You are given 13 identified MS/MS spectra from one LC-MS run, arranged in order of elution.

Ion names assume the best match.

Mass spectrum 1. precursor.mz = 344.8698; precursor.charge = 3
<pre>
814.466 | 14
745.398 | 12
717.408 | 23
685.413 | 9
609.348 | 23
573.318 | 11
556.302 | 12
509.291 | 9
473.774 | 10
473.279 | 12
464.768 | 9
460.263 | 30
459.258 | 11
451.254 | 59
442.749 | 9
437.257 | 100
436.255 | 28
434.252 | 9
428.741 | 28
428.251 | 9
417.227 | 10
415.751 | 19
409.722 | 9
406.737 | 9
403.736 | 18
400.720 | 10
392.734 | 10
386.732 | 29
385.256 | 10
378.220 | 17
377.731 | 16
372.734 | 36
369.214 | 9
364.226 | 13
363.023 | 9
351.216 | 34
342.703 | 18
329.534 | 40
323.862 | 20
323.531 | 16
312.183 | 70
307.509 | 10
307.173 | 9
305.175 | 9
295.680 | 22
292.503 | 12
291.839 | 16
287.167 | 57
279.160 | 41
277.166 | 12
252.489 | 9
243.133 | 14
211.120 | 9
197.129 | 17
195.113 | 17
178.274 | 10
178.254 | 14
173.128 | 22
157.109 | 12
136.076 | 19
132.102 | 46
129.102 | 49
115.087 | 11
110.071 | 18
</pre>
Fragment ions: b7^2 451.254 | b4^2 287.167 | y1 132.102 | b5^2 351.216 | b6^2 386.732 | Imm-Y 136.076 | b5-17^2 342.703 | b6-17^2 378.220 | b6-18^2 377.731 | y2-18 243.133 | internal PYRKAE 745.398 | b4-17 556.302 | b4 573.318 | b3 417.227 | b7-17^2 442.749
What it could be: {"RPYRKAEL": 0.95}
Mods: none
Calculated mass: 1031.5876 Da
Protein match: RNA polymerase II elongation factor ELL (ELL, P55199)
Residues whose order the peaks leave open: R1-Y3

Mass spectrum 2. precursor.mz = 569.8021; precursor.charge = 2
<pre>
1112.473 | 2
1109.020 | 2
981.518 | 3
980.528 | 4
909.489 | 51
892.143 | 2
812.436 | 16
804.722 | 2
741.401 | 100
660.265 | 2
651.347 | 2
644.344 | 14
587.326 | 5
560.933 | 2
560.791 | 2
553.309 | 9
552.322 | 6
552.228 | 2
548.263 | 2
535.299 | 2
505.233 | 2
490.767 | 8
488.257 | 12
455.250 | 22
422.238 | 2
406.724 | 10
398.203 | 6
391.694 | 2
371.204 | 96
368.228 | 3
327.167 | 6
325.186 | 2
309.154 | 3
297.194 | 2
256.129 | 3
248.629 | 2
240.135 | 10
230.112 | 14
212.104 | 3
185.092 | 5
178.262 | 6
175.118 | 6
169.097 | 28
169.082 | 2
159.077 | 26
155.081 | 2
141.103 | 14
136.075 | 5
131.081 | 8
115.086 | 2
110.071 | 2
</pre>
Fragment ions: y7 741.401 | y7^2 371.204 | y9 909.489 | internal AP 169.097 | b2 159.077 | y9^2 455.250 | y8 812.436 | y6 644.344 | internal AP-28 141.103 | b3 230.112 | y4 488.257 | y8^2 406.724 | internal AAP 240.135 | y10^2 490.767 | a2 131.081 | b4 327.167 | b5 398.203 | y1 175.118 | y5 587.326 | y10 980.528 | b3-18 212.104 | b4-18 309.154 | prec-18^2 560.791 | internal APGV 325.186 | b8 651.347 | internal PAPGV 422.238 | internal PG 155.081
What it could be: {"SAAPAPGVGQQR": 0.99}
Mods: none
Calculated mass: 1137.5891 Da
Protein match: Choline kinase alpha (CHKA, P35790)
Residues whose order the peaks leave open: S1-A2, G9-Q11

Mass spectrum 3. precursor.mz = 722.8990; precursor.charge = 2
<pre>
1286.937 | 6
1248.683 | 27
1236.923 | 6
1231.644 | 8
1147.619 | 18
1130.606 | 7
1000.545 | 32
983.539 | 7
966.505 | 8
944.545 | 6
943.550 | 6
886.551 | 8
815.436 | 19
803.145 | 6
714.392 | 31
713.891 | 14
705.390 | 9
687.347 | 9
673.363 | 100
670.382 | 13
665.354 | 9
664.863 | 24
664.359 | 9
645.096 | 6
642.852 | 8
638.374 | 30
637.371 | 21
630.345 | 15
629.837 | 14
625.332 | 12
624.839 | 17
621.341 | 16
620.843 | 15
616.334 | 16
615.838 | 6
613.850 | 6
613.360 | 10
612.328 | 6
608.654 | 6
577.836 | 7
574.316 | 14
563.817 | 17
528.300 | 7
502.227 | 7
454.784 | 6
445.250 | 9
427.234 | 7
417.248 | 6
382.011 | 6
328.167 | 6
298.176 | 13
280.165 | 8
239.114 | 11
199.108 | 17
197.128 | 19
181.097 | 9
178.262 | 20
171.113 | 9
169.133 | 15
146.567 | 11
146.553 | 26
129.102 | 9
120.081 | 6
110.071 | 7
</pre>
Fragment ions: y13^2 673.363 | y10 1000.545 | prec-17^2 714.392 | y12 1248.683 | y13-17^2 664.863 | y8 815.436 | b2 197.128 | y11 1147.619 | y12^2 624.839 | internal PT 199.108 | y12-17^2 616.334 | a2 169.133 | prec-18^2 713.891 | y11^2 574.316 | b13^2 670.382 | b3 298.176 | b12^2 613.360 | internal PT-18 181.097 | y7 687.347 | y13-18^2 664.359 | internal PT-28 171.113 | b4 445.250 | b8 886.551 | b3-18 280.165 | y12-17 1231.644 | y10-17 983.539 | y5 502.227 | y11-17 1130.606 | b11^2 577.836 | b4-18 427.234 | y12-18^2 615.838 | a4 417.248 | y9 isotope 944.545 | y9 943.550 | Imm-F 120.081
What it could be: {"VPTFGKKKGPNANS": 0.99}
Mods: none
Calculated mass: 1443.7834 Da
Protein match: Ubiquitin-like FUBI-ribosomal protein eS30 fusion protein (FAU, P62861)
Residues whose order the peaks leave open: P10-N11

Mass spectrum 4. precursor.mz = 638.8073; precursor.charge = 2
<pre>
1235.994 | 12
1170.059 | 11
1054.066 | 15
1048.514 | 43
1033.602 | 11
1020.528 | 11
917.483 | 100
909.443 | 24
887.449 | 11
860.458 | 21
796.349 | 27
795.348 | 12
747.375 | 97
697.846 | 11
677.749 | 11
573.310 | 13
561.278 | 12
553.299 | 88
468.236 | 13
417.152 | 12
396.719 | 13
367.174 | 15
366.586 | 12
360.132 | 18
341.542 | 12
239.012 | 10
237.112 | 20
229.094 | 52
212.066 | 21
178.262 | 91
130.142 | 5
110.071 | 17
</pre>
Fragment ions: y9 917.483 | y7 747.375 | b2 229.094 | y10 1048.514 | y8 860.458 | b2-17 212.066 | b3 360.132 | y5 573.310 | b4 417.152
What it could be: {"NNMGISSGINNR": 0.90}
Mods: none
Calculated mass: 1275.5990 Da
Protein match: Rho GTPase-activating protein 11A (ARHGAP11A, Q6P4F7)
Residues whose order the peaks leave open: G8-R12

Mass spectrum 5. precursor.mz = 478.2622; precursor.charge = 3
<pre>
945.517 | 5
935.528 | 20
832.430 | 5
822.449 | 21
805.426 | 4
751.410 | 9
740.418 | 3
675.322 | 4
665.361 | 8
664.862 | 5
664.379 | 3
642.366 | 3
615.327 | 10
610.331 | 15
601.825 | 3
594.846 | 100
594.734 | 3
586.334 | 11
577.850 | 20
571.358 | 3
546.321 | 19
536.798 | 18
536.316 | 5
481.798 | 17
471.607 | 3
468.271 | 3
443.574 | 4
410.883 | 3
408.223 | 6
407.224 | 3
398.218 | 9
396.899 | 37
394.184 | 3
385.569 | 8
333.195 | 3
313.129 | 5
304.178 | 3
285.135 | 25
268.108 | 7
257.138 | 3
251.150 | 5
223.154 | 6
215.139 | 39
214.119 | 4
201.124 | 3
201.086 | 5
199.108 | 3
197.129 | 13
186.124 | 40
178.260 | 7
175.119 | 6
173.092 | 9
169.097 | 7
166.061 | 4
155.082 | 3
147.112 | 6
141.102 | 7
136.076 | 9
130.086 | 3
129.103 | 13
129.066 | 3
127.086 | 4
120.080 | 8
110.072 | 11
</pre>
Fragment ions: a2 186.124 | y7 822.449 | y8 935.528 | y9^2 536.798 | y10^2 610.331 | y1-18 129.103 | Imm-H 110.072 | y6 751.410 | internal FHI 398.218 | Imm-F 120.080 | y3 408.223 | y1 147.112 | y4 536.316 | b2 214.119 | y7-17 805.426 | y10^3 407.224 | y1-17 130.086 | y10-17^2 601.825 | a3 333.195 | y8^2 468.271 | y5 664.379
What it could be: {"NVFHIASQKNFK": 0.99}
Mods: none
Calculated mass: 1431.7623 Da
Protein match: Ribosomal biogenesis factor (RBIS, Q8N0T1)
Residues whose order the peaks leave open: N1-V2, N10-F11

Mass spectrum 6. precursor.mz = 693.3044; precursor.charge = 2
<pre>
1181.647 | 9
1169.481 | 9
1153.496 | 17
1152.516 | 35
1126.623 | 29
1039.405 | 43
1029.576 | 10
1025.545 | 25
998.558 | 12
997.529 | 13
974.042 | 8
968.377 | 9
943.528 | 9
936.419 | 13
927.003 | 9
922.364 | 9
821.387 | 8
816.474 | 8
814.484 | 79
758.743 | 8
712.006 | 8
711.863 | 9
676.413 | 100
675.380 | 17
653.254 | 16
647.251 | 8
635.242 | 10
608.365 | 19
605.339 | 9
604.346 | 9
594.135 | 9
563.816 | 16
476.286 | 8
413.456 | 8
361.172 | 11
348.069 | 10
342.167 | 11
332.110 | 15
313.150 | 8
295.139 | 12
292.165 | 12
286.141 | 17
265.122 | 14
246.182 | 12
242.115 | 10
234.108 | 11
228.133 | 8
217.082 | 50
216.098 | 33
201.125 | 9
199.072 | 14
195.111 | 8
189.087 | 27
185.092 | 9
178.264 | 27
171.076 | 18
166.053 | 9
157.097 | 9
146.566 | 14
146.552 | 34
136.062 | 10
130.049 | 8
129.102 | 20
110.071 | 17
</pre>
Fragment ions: b2 217.082 | b10 1039.405 | y2-18 216.098 | a2 189.087 | Imm-H 110.071 | b6 653.254 | b3 332.110 | b2-18 199.072 | y2 234.108 | b6-18 635.242 | b9 968.377
What it could be: {"SEDPSHPSMALNT": 0.99}
Mods: none
Calculated mass: 1384.5929 Da
Protein match: Chromodomain-helicase-DNA-binding protein 4 (CHD4, Q14839)
Residues whose order the peaks leave open: S1-E2, P4-H6, P7-M9, N12-T13

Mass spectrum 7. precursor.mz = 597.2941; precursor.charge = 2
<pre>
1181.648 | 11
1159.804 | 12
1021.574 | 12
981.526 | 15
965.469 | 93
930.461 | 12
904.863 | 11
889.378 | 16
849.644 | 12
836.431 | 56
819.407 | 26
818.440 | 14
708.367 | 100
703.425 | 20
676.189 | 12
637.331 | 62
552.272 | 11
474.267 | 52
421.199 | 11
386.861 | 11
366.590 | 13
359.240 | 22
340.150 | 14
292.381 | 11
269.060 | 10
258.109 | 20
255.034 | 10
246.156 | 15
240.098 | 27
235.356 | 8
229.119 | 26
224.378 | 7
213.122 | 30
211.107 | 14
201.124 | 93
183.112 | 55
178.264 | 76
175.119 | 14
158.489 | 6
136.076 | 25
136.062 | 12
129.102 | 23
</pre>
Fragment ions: y6 708.367 | a2 201.124 | y8 965.469 | y5 637.331 | y7 836.431 | y4 474.267 | internal EQ-18 240.098 | b2 229.119 | y7-17 819.407 | Imm-Y 136.076 | y3 359.240 | internal EQ 258.109 | y2 246.156 | y1 175.119 | b3-18 340.150 | b2-18 211.107
What it could be: {"EVEQAYDLAR": 0.99}
Mods: none
Calculated mass: 1192.5724 Da
Protein match: Proteasome subunit beta type-5 (PSMB5, P28074)
Residues whose order the peaks leave open: E1-V2

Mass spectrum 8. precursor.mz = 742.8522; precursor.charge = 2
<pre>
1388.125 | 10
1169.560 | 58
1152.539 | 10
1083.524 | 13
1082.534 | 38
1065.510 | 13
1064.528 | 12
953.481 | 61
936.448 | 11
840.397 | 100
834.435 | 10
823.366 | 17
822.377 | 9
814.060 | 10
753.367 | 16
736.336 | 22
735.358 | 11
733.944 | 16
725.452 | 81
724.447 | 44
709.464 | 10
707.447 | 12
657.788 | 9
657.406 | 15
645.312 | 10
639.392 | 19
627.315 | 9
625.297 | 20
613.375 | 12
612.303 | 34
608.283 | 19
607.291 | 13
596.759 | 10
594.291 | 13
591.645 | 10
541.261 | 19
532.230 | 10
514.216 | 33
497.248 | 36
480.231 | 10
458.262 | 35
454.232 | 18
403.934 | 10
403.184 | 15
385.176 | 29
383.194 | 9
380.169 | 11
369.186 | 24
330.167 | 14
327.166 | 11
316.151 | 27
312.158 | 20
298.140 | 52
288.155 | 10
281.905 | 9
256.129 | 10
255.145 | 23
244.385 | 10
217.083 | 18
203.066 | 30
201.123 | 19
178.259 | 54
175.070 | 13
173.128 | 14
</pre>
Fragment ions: y8 840.397 | y9 953.481 | y11 1169.560 | b3-18 298.140 | y10 1082.534 | y5 497.248 | b5-18 514.216 | b2 203.066 | b4-18 385.176 | b3 316.151 | y3 369.186 | y2 255.145 | y7-17 736.336 | internal LSE-18 312.158 | y6-17 608.283 | internal SL 201.123 | internal SE 217.083 | y8-17 823.366 | y7 753.367 | b4 403.184 | internal LSE 330.167 | internal SL-28 173.128 | y10-17 1065.510 | a2 175.070 | y10-18 1064.528 | y9-17 936.448 | internal GANH 380.169 | y11-17 1152.539 | a3 288.155 | b6 645.312 | b5 532.230 | y8-18 822.377
What it could be: {"DSLSELSQQGANHV": 0.99}
Mods: none
Calculated mass: 1483.6903 Da
Protein match: DNA-binding protein SATB1 (SATB1, Q01826)
Residues whose order the peaks leave open: D1-S2, G10-A11, H13-V14

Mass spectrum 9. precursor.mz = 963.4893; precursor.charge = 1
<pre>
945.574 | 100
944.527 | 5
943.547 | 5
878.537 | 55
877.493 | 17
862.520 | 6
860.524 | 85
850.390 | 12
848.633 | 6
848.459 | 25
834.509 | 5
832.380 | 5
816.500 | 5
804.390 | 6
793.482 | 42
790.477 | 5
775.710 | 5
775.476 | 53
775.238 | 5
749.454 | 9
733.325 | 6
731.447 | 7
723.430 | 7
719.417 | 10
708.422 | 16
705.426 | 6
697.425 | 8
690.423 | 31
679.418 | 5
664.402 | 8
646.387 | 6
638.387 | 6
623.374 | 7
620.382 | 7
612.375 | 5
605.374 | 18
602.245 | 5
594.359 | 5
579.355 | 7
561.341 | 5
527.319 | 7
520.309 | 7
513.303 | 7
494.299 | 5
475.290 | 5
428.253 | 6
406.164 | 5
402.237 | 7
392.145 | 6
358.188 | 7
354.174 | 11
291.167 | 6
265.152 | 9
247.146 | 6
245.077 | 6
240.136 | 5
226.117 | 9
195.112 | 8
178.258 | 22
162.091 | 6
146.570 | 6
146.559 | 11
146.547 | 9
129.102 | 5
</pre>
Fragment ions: y7 848.459 | y6 719.417 | b6 733.325 | b3 392.145 | b2 245.077
What it could be: {"DEFARNVL": 0.90}
Mods: none
Calculated mass: 962.4821 Da
Protein match: 2-5A-dependent ribonuclease (RNASEL, Q05823)
Residues whose order the peaks leave open: A4-N6, V7-L8

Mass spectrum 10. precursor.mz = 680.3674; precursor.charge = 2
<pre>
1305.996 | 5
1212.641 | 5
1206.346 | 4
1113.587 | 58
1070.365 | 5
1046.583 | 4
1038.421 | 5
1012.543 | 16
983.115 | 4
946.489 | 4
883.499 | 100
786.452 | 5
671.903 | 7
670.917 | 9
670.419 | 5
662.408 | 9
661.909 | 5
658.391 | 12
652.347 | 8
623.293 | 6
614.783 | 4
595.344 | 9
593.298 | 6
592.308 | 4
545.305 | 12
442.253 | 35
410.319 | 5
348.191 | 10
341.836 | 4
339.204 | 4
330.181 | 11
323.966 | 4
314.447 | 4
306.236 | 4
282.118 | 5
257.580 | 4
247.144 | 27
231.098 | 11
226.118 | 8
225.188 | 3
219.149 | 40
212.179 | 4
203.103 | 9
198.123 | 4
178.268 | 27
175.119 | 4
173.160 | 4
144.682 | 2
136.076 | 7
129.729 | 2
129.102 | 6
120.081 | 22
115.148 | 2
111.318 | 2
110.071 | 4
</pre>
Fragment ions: y7 883.499 | y9 1113.587 | a2 219.149 | y7^2 442.253 | b2 247.144 | Imm-F 120.081 | y8 1012.543 | y4 545.305 | y5 658.391 | internal TE 231.098 | b3-18 330.181 | b3 348.191 | internal TE-28 203.103 | internal PQ 226.118 | y6 786.452 | y10 1212.641 | internal PQI 339.204 | internal PQ-28 198.123 | y1 175.119
What it could be: {"FVTEPQIIQER": 0.99}
Mods: none
Calculated mass: 1358.7194 Da
Protein match: Breast cancer type 1 susceptibility protein (BRCA1, P38398)
Residues whose order the peaks leave open: I8-E10

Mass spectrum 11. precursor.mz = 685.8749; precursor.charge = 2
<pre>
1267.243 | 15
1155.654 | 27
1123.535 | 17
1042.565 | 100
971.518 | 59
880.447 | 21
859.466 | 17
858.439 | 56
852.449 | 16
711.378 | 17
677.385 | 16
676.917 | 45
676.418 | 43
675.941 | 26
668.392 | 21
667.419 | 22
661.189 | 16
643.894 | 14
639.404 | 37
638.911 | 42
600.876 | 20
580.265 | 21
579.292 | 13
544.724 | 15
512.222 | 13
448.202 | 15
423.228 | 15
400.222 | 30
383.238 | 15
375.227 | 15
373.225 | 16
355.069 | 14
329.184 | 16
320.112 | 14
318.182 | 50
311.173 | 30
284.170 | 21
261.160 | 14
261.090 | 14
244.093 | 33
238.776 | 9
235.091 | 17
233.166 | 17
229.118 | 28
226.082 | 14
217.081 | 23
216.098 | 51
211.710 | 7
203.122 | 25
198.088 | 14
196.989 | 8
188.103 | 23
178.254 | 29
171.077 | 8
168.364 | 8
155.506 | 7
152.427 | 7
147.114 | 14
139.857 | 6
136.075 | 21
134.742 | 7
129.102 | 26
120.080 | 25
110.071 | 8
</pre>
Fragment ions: y9 1042.565 | y8 971.518 | y7 858.439 | b2 216.098 | b4 400.222 | b3-18 311.173 | y10 1155.654 | y1-18 129.102 | Imm-F 120.080 | a2 188.103 | y2 284.170 | y6 711.378 | b3 329.184 | y3 383.238 | y1 147.114 | b2-18 198.088 | Imm-H 110.071
What it could be: {"NTIAIFQEAVHK": 0.99}
Mods: none
Calculated mass: 1369.7354 Da
Protein match: Inhibitor of nuclear factor kappa-B kinase subunit epsilon (IKBKE, Q14164)
Residues whose order the peaks leave open: N1-T2, Q7-A9

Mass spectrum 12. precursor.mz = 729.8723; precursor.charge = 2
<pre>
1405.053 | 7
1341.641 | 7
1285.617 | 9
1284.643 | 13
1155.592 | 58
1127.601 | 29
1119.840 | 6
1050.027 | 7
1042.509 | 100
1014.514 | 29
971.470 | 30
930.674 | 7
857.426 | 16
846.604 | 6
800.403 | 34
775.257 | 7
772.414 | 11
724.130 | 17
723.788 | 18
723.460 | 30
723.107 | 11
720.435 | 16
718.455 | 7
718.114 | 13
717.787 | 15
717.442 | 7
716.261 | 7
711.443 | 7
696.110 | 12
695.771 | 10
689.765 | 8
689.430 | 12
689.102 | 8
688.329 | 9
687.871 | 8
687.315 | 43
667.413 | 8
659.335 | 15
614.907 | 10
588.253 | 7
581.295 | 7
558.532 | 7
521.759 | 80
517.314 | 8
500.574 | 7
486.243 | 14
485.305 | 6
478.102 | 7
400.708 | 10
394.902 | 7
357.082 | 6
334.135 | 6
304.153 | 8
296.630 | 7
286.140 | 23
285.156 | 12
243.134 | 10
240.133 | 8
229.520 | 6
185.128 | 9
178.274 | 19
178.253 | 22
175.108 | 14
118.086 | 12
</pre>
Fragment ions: b10 1042.509 | b10^2 521.759 | b11 1155.592 | b6 687.315 | b7 800.403 | b9 971.470 | a11 1127.601 | a10 1014.514 | y3-18 286.140 | b8 857.426 | y7 659.335 | b9^2 486.243 | y2 175.108 | b12 1284.643 | y1 118.086 | internal LGN 285.156 | y8 772.414 | internal LE 243.134 | b7^2 400.708 | y13-17 1285.617 | internal AL 185.128 | y3 304.153 | b13 1341.641 | b5 588.253
What it could be: {"RMENGVLGNALEGV": 0.99}
Mods: none
Calculated mass: 1457.7297 Da
Protein match: Nuclear autoantigenic sperm protein (NASP, P49321)
Residues whose order the peaks leave open: R1-G5

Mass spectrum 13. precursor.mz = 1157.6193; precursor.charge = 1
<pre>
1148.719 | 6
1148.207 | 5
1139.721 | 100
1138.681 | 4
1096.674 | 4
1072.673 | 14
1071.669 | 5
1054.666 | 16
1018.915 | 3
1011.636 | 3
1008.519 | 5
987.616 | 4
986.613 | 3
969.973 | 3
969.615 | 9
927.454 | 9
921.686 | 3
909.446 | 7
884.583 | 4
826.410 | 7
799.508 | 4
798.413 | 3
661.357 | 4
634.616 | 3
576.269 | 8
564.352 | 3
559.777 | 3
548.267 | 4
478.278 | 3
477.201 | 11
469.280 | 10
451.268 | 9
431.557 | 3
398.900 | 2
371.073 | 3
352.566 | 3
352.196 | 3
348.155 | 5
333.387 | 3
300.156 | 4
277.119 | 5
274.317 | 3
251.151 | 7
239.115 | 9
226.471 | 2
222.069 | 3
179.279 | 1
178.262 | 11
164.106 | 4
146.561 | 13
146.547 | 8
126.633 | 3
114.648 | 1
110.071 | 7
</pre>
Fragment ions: b4 477.201 | y4 469.280 | y4-18 451.268 | b8 927.454 | b5 576.269 | b8-18 909.446 | b7 826.410 | Imm-H 110.071 | b9-18 1008.519 | b2 277.119 | b3 348.155 | internal AEV 300.156 | y5-18 564.352 | a7 798.413 | internal LHT 352.196
What it could be: {"FEAEVLHTVL": 0.99}
Mods: none
Calculated mass: 1156.6128 Da
Protein match: Cytoplasmic tRNA 2-thiolation protein 1 (CTU1, Q7Z7A3)
Residues whose order the peaks leave open: F1-E2, V9-L10

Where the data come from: organism=Homo sapiens. Sample conditions: clinical group: acute myeloid leukemia; extract: HLA-bound peptides (immunoprecipitation). Was there a digestion step? No, the peptides were measured without protease treatment. Fragmentation: HCD.